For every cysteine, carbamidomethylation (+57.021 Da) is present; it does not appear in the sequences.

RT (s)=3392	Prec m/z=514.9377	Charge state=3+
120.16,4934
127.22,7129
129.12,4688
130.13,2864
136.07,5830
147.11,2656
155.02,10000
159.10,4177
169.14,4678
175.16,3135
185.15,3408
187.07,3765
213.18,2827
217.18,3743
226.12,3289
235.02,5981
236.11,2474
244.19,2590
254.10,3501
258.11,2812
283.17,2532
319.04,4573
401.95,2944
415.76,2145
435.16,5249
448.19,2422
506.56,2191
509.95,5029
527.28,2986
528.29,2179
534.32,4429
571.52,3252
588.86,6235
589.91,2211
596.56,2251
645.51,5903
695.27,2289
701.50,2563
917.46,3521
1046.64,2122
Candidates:
1. GPVLMQDYHLIEK (0.99)
PTMs: none
Precursor mass error: +0.0 ppm
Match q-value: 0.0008
Neutral mass: 1541.791 Da
Residues the ladder does not order: G1-P2, M5-Q6, Y8-E12
Labelled peaks:
m/z 147.11: y1
m/z 401.95: y6(2+)
m/z 917.46: y7
m/z 588.86: y9(2+)
m/z 645.51: y10(2+)
m/z 695.27: y11(2+)
m/z 155.02: b2
m/z 254.10: b3
m/z 129.12: y1-18
m/z 258.11: y2-18
m/z 127.22: a2
m/z 226.12: a3
m/z 136.07: Imm-Y

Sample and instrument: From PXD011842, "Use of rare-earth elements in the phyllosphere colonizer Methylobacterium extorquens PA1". Species: Methylorubrum extorquens PA1. The sample: strain: PA1; material: bacterial cells. The proteins had been digested by trypsin. Acquisition details: instrument Orbitrap Fusion, fragmentation HCD. Fragment tolerance: 0.5 m/z.